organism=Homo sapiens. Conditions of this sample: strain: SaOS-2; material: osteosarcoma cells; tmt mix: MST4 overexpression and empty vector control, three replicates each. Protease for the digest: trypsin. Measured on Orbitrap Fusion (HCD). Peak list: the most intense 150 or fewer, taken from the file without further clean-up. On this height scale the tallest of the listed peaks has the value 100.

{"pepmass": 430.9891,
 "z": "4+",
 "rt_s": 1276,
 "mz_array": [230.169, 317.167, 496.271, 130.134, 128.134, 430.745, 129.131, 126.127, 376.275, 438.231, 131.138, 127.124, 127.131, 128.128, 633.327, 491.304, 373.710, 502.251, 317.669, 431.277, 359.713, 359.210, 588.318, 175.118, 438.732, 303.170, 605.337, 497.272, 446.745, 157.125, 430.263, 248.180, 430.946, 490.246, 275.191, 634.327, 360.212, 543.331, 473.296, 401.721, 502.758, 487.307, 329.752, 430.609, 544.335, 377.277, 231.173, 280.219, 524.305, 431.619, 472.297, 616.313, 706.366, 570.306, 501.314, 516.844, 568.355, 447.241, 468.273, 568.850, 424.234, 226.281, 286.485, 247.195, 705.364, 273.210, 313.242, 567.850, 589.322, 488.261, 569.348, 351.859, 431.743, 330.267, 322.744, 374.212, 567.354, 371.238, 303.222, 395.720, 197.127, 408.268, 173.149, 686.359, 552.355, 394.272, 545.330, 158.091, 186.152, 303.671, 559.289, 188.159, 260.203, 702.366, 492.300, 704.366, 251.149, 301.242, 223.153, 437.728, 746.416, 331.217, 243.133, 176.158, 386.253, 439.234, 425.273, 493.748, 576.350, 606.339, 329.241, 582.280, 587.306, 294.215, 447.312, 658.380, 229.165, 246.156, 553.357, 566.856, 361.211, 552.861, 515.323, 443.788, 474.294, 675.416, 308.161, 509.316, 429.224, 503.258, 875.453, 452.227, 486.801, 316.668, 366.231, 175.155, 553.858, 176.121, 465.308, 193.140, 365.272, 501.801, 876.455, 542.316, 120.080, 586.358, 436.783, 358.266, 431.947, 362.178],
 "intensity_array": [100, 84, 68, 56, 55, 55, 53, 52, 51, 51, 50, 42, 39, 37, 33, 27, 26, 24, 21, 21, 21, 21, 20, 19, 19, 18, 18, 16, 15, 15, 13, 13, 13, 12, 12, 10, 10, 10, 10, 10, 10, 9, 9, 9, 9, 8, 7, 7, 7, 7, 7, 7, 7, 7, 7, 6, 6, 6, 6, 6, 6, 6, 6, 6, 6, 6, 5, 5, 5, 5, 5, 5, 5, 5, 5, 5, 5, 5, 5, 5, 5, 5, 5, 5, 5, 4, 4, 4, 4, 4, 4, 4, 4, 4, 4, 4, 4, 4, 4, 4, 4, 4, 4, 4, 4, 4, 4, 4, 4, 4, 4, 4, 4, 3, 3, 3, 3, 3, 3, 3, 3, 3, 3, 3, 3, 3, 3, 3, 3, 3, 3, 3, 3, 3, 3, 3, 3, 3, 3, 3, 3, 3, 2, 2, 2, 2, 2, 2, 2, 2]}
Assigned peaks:
376.275	y1
491.304	y2
246.156	y2 2+
605.337	y3
303.170	y3 2+
359.713	y4 2+
488.261	y6 2+
359.210	b1
496.271	b2
633.327	b3
317.167	b3 2+
746.416	b4
373.710	b4 2+
875.453	b5
438.231	b5 2+
502.251	b6 2+
358.266	y1-H2O
473.296	y2-H2O
588.318	y3-NH3
308.161	b3-H2O 2+
429.224	b5-H2O 2+
493.748	b6-NH3 2+
331.217	a1
468.273	a2
223.153	internal HI-CO
243.133	internal IE
251.149	internal HI
230.169	tag ion
126.127	reporter
127.124	reporter
127.131	reporter
128.128	reporter
128.134	reporter
129.131	reporter
130.134	reporter
131.138	reporter
231.173	tag ion isotope
303.671	y3 2+ isotope
317.669	b3 2+ isotope
360.212	y4 2+ isotope
374.212	b4 2+ isotope
377.277	y1 isotope
438.732	b5 2+ isotope
439.234	b5 2+ 2nd isotope
497.272	b2 isotope
502.758	b6 2+ isotope
503.258	b6 2+ 2nd isotope
589.322	y3-NH3 isotope
606.339	y3 isotope
634.327	b3 isotope
876.455	b5 isotope
Candidates, best first:
* (+229.16)-EHHIEQLNDK(+229.16) (prob. 0.99)
PTMs: a TMT 6/10/11-plex tag on the N-terminus and a TMT 6/10/11-plex tag on K10
Monoisotopic mass: 1719.9310 Da
Error: -2.1 ppm
Explained intensity: 65%
Cleavages seen: 9 of 9
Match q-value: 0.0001
Protein: Centromere protein F (CENPF, P49454)
Protein positions: 578-587
Organism: Homo sapiens
Residues whose order the peaks leave open: none